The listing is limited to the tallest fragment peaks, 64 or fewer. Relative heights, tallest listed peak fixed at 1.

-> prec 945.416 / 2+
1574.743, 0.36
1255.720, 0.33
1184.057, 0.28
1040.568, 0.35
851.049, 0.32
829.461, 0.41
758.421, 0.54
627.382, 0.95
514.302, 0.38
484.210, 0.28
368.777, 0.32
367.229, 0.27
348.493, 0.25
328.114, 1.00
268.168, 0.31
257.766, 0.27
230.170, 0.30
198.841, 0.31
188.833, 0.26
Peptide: (+229.16)-HFIMAPNPDDMEED (confidence 0.90)
Modified residues: a TMT 6/10/11-plex tag on the N-terminus
Elemental formula: C78[13C]4H121N18[15N]O28S2
Bond coverage: 6 of 13
Source protein: Serine/threonine-protein kinase D3 (PRKD3, O94806)
Protein's organism: Homo sapiens
Precursor neutral mass: 1888.817 Da
Interpreted peaks:
328.11 internal PDD
627.38 b3
758.42 b4
829.46 b5
514.30 b2
1040.57 b7
230.17 intact tag
367.23 b1

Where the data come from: Derived from Homo sapiens. Sample details: material: lysate mix of HEK293, K-562, HepG2 cells and placenta; method: kinobeads pull-down, TMT labelled. Digestion of the proteins employed trypsin.